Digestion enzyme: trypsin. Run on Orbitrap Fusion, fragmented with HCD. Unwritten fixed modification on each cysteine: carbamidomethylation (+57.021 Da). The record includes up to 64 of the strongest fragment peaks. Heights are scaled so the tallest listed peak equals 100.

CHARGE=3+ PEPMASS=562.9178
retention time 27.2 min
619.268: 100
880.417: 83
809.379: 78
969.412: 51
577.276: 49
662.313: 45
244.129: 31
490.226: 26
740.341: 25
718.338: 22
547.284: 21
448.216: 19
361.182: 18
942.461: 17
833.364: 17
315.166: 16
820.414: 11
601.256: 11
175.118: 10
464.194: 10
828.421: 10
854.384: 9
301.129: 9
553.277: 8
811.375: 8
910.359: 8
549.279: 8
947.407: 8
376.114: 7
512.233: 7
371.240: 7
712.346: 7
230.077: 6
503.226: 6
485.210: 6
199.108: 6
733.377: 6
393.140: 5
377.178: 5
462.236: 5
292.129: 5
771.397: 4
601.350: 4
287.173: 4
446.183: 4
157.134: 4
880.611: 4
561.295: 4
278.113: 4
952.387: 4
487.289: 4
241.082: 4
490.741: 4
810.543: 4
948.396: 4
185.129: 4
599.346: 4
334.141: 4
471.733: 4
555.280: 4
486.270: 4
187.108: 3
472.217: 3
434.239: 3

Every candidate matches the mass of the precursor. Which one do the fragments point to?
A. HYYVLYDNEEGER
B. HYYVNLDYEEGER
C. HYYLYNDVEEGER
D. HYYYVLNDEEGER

Answer: C

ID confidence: 0.99
Explained peaks:
619.268,y5
969.412,b7
577.276,b4
490.226,y4
740.341,b5
718.338,y6
361.182,y3
833.364,y7
601.256,y5-H2O
175.118,y1
464.194,b3
854.384,b6
301.129,b2
549.279,a4
947.407,y8
712.346,a5
230.077,internal ND
485.210,b7^2
393.140,internal YND
446.183,b3-H2O
278.113,internal YN
952.387,b7-NH3
472.217,y4-H2O
Looks chimeric with: SGVAFDVASDR [z=2] - b3 244.129, b4 315.166, y3 377.178, y4 448.216, b5 462.236, y5 547.284, y6 662.313, y7 809.379, y8 880.417